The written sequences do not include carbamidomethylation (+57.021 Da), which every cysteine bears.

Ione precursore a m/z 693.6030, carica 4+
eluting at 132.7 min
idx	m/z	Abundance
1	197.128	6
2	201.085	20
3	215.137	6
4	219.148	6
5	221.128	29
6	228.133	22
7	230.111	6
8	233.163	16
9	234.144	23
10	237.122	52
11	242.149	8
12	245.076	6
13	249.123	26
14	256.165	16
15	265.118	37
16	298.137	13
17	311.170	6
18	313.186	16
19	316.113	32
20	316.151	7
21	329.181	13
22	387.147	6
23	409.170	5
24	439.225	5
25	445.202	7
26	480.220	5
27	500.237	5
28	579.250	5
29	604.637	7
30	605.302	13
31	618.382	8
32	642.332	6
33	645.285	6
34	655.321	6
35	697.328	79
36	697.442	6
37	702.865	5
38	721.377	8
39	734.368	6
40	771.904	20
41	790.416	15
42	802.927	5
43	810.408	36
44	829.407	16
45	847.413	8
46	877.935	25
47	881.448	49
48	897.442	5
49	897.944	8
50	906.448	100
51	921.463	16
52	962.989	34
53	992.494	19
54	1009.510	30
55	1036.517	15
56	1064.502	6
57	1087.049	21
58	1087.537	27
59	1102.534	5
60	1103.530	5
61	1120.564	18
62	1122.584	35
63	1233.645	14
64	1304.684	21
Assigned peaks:
int(AE) 201.085
int(TF-CO) 221.128
y2 234.144
int(IQ) 242.149
int(ED) 245.076
int(TF) 249.123
b3 256.165
int(DVT-H2O) 298.137
int(AIQ) 313.186
int(AED) 316.113
int(DVT) 316.151
int(AAED) 387.147
b5 500.237
y17+++ 604.637
y5 618.382
y18+++ 642.332
y13++ 721.377
b14++ 734.368
y14++ 771.904
y7 790.416
y15++ 829.407
b8 847.413
y16++ 877.935
b17-H2O++ 881.448
y17-H2O++ 897.442
y17-NH3++ 897.944
y17++ 906.448
y8 921.463
y18++ 962.989
y9 992.494
y19++ 1036.517
y20++ 1087.049
y10-H2O 1102.534
y10-NH3 1103.530
y10 1120.564
y11 1233.645
y12 1304.684
Ranked matches:
1) LAAEDVTFIGPDTHAIQAMGDK[+14.0157]IESK (0.75)
2) LAAEDVTFIGPDTHAIQAMGDKIE[+14.0157]SK (0.15)
Taxon: Mus musculus; Observed mass: 2770.383 Da

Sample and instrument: Sample from Mus musculus. For digestion, trypsin was used. Mass spectrometer: Q Exactive. Fragmentation method: HCD.